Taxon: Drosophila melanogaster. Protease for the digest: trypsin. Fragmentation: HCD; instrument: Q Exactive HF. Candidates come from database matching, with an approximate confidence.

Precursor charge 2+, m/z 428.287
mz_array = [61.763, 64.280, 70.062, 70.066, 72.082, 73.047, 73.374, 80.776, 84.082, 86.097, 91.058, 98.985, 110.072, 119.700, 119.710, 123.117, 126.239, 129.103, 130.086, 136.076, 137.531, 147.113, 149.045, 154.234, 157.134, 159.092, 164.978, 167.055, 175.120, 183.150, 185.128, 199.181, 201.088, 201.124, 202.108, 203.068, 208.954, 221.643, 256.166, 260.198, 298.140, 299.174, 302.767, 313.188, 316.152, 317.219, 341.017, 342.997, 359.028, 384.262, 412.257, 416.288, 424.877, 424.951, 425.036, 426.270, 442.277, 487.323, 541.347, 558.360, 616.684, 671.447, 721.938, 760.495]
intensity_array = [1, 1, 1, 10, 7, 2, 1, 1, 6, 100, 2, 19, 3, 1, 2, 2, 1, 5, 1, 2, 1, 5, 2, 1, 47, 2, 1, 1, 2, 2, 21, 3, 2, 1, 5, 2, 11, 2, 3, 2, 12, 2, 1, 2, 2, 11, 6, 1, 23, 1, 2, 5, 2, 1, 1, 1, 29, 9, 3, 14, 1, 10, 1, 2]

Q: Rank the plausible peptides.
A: ALIAAVGLK (secure)

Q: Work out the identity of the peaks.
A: 86.10 (immonium L/I); 157.13 (a2); 185.13 (b2); 558.36 (y6); 317.22 (y3); 671.45 (y7); 487.32 (y5); 72.08 (immonium V); 84.08 (immonium K-NH3); 416.29 (y4); 129.10 (y1-H2O); 147.11 (y1); 256.17 (internal IAA); 299.17 (internal AAVG); 260.20 (y2); 130.09 (y1-NH3)

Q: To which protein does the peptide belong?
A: Acyl-CoA binding protein 1, isoform A (Acbp1, Q9VLS4), residues 81 to 89.

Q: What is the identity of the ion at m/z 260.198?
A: The ion y2 accounts for m/z 260.198: the last 2 residues (LK), charge 1+.

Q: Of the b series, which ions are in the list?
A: b2.

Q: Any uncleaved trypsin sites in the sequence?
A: The peptide contains none.